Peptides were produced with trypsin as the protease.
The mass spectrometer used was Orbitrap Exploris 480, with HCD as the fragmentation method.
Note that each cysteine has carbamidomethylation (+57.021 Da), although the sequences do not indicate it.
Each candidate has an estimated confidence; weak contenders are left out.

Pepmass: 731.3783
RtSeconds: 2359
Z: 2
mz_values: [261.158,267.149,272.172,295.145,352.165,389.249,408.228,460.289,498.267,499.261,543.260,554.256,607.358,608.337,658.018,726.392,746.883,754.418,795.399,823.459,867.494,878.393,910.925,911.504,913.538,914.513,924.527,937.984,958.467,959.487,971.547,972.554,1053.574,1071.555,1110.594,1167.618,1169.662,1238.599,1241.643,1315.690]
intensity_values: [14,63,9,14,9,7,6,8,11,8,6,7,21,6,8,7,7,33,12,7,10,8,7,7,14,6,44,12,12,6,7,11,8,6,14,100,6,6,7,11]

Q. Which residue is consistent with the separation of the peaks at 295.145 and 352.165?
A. The step is 57.020; glycine (G) has residue mass 57.021 and matches it.

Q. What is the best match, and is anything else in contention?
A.
- FFGGEGLFFATLR (high, 99%)

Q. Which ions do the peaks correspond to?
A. 261.16 -> internal LF, 267.15 -> a2+, 295.15 -> b2+, 352.17 -> b3+, 389.25 -> y3+, 408.23 -> internal LFF, 460.29 -> y4+, 607.36 -> y5+, 754.42 -> y6+, 867.49 -> y7+, 924.53 -> y8+, 1053.57 -> y9+, 1110.59 -> y10+, 1167.62 -> y11+